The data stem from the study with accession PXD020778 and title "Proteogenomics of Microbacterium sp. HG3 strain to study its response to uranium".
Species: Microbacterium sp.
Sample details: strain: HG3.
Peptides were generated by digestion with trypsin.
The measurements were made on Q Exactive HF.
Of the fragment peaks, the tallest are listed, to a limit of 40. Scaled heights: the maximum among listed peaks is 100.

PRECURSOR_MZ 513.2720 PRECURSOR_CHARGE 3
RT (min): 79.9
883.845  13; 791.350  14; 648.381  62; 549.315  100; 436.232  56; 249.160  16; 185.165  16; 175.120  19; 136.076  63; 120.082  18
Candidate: YLAEAGADVVINFR [very likely]
PTMs: none
Chemical formula: C70H108N18O21
Monoisotopic mass: 1536.7936 Da
Bonds covered: 5 of 13
Neutral mass: 1536.794 Da
Stretches of unproven order: Y1-D8, N12-F13
Ion assignments: y1 (175.120) | y3 (436.232) | y4 (549.315) | y5 (648.381) | b8 (791.350) | a2 (249.160) | immonium F (120.082) | immonium Y (136.076)